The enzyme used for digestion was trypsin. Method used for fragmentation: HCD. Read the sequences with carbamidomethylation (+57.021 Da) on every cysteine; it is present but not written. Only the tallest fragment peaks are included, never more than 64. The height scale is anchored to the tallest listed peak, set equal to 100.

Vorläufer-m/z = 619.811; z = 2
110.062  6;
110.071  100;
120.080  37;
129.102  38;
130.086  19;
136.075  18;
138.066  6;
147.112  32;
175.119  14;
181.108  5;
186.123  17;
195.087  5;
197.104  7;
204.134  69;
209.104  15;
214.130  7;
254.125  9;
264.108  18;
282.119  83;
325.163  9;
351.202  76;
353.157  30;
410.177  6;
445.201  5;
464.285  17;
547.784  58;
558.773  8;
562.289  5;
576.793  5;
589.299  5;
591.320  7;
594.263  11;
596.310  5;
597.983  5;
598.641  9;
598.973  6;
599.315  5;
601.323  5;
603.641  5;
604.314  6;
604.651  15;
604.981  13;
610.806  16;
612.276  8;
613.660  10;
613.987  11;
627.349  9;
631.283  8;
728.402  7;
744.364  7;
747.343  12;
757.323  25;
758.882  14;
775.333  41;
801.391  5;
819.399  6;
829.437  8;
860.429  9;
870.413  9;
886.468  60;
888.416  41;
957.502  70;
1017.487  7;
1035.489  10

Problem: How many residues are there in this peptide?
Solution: The peptide is 12 residues long.

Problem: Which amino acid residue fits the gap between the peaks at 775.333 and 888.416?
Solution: The interval measures 113.083 and matches leucine or isoleucine (L/I), residue mass 113.084.

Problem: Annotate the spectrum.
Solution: imm(H) = 110.071, imm(F) = 120.080, y1-H2O+ = 129.102, y1-NH3+ = 130.086, imm(Y) = 136.075, y1+ = 147.112, int(HA-CO) = 181.108, y2-H2O+ = 186.123, int(GH) = 195.087, y2+ = 204.134, int(HA) = 209.104, a3+ = 254.125, b3-H2O+ = 264.108, b3+ = 282.119, a4+ = 325.163, y3+ = 351.202, b4+ = 353.157, b5+ = 410.177, y4+ = 464.285, y10++ = 547.784, b7-H2O+ = 594.263, parent-H2O++ = 610.806, b7+ = 612.276, y5+ = 627.349, y6+ = 728.402, a8+ = 747.343, b8-H2O+ = 757.323, b8+ = 775.333, y7+ = 829.437, a9+ = 860.429, b9-H2O+ = 870.413, y8+ = 886.468, b9+ = 888.416, y9+ = 957.502, b10+ = 1035.489

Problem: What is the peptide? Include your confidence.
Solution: SGHAGTTYIFGK (confident)